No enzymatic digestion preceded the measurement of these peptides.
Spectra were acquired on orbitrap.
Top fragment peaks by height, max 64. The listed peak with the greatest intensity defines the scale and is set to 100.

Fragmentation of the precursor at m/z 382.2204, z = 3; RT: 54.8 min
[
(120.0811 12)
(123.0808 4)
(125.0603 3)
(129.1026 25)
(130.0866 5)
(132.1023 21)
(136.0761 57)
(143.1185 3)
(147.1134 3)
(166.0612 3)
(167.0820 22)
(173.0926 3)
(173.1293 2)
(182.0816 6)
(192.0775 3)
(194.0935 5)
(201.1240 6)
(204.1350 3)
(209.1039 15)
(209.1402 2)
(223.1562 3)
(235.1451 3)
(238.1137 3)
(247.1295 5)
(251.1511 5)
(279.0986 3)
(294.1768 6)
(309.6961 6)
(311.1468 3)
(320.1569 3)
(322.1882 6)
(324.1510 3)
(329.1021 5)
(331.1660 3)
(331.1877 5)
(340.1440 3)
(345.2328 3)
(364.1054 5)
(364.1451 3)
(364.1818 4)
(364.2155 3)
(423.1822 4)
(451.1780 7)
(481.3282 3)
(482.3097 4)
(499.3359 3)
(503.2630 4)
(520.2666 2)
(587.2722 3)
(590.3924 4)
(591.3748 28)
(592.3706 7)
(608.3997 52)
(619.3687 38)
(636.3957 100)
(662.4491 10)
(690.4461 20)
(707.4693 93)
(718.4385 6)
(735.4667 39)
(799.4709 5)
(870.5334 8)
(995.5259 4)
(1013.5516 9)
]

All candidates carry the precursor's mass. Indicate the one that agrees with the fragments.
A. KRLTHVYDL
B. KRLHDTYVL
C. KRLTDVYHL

(A)
Count the b and y ions that match: 6 for A, 2 for B and 3 for C.

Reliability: 0.99
Peak labels:
b5: 636.3957
a6: 707.4693
imm. Y: 136.0761
a5: 608.3997
b6: 735.4667
b5-NH3: 619.3687
y1: 132.1023
b8: 1013.5516
b6-NH3: 718.4385
b5-H2O^2: 309.6961
y2: 247.1295
b4-NH3: 482.3097
b4-H2O: 481.3282
b4: 499.3359